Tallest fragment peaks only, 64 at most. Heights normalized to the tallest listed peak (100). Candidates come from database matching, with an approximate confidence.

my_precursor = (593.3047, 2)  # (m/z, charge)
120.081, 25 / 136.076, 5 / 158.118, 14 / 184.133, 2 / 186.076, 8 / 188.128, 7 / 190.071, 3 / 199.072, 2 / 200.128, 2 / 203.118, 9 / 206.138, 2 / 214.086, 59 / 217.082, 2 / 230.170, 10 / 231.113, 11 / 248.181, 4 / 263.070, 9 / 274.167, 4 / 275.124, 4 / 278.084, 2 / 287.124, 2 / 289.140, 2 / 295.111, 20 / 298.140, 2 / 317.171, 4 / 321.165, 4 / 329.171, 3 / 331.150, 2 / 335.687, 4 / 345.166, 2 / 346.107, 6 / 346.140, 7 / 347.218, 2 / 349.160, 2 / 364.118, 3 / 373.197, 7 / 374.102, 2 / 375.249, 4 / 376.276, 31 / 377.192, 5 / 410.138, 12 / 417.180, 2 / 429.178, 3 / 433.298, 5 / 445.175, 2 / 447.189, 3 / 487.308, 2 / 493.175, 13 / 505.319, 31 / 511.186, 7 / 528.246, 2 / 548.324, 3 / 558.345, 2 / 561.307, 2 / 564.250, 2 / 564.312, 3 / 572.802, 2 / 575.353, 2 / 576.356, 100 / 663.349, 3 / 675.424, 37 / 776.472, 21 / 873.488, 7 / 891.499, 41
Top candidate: FM[+15.9949]DTVAEK[+229.1629], probability 99%
Modifications: oxidation on M2 and a TMT 6/10/11-plex tag on K8
Chemical formula: C49[13C]4H85N10[15N]O17S
Backbone bonds with an ion: 6 of 7
Source protein: Clusterin (Clu, Q06890)
Location: 429-436
Observed mass: 1184.595 Da
What each peak is:
| m/z | ion |
|---|---|
| 120.081 | Imm-F |
| 199.072 | internal DT-H2O |
| 217.082 | internal DT |
| 230.170 | tag ion |
| 231.113 | b2-CH4SO |
| 263.070 | internal M[+15.9949]D |
| 295.111 | b2 |
| 346.107 | internal M[+15.9949]DT-H2O |
| 346.140 | b3-CH4SO |
| 364.118 | internal M[+15.9949]DT |
| 376.276 | y1 |
| 410.138 | b3 |
| 447.189 | b4-CH4SO |
| 487.308 | y2-H2O |
| 493.175 | b4-H2O |
| 505.319 | y2 |
| 511.186 | b4 |
| 558.345 | y3-H2O |
| 561.307 | precursor-CH4SO++ |
| 576.356 | y3 |
| 675.424 | y4 |
| 776.472 | y5 |
| 873.488 | y6-H2O |
| 891.499 | y6 |

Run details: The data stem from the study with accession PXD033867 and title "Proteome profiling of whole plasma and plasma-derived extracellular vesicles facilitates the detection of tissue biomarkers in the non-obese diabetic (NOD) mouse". This one is from Mus musculus. Experimental condition: strain: NOD; fraction: HiRIEF fraction 01. Peptides were produced with trypsin as the protease. The instrument was Q Exactive HF, and the fragmentation method was HCD.